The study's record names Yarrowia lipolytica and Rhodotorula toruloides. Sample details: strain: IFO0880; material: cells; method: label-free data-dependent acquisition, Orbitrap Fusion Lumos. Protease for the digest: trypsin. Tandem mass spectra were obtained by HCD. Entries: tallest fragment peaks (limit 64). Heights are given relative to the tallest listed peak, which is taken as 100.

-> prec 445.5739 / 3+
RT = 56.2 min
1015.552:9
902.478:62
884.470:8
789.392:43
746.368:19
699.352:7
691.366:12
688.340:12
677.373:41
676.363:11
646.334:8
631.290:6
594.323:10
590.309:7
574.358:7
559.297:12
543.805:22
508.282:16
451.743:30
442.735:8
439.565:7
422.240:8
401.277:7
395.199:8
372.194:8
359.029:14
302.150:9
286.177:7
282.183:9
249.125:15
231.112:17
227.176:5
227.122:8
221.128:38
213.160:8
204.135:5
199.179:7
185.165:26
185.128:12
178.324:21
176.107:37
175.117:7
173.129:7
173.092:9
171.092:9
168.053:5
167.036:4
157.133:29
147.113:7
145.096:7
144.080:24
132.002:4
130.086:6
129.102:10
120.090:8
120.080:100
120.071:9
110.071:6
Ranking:
* FTAILTEHFAGK | 99%
Molecular formula: C63H95N15O17
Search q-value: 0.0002
Measured neutral mass: 1333.700 Da
Fragment matches: [(120.080, "immonium F"), (902.478, "y8"), (789.392, "y7"), (221.128, "a2"), (451.743, "y8 2+"), (157.133, "int. AI-CO"), (543.805, "y10 2+"), (231.112, "b2-H2O"), (508.282, "y9 2+"), (249.125, "b2"), (559.297, "y5"), (688.340, "y6"), (185.128, "int. AI"), (129.102, "y1-H2O"), (594.323, "y11 2+"), (302.150, "b3-H2O"), (1015.552, "y9"), (173.092, "int. TA"), (884.470, "y8-H2O"), (395.199, "y7 2+"), (422.240, "y4"), (442.735, "y8-H2O 2+"), (286.177, "int. TAI"), (147.113, "y1"), (199.179, "int. IL-CO"), (439.565, "precursor-H2O 3+"), (145.096, "int. TA-CO"), (130.086, "y1-NH3"), (110.071, "immonium H"), (227.176, "int. IL"), (204.135, "y2")]